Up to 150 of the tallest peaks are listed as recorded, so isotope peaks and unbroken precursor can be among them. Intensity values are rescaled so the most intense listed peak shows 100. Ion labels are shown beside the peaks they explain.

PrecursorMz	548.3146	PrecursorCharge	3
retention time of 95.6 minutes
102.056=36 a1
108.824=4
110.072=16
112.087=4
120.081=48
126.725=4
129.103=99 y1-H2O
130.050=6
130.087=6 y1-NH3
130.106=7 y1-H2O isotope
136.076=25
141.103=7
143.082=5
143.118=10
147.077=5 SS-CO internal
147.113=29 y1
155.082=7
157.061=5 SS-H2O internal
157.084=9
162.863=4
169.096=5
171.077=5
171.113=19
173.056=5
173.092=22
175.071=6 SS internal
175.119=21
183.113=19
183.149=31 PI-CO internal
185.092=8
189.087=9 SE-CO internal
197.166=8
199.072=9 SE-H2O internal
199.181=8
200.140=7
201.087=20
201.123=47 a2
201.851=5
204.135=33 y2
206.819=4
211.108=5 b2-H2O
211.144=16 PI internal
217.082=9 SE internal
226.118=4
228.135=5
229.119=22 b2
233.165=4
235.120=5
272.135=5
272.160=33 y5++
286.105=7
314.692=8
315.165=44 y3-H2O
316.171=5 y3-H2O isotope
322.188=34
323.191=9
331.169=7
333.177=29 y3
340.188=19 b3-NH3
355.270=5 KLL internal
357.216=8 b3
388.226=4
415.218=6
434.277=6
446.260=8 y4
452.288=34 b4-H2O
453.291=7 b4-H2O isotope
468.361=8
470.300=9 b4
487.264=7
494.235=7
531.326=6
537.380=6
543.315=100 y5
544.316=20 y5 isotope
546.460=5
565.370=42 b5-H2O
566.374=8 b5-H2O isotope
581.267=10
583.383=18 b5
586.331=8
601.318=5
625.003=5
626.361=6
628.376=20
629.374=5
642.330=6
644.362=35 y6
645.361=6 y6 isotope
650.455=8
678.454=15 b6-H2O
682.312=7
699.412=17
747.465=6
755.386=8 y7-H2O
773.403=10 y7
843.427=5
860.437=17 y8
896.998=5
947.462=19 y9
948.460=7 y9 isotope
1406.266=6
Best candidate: EVKLLLSSETPIEGK [firm, 99%]
Modified residues: none | Molecular formula: C73H127N17O25 | Mass error: +1.9 ppm | Intensity explained: 61% | Backbone bonds with an ion: 13 of 14 | Taxon: Homo sapiens | Neutral mass: 1641.922 Da

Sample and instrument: Origin (species): Homo sapiens. Experimental condition: material: peripheral blood mononuclear cells; treatment: inflammatory stimulation plus dexamethasone; extract: cytoplasmic proteins. Proteins were subjected to digestion with trypsin. Fragmentation = HCD.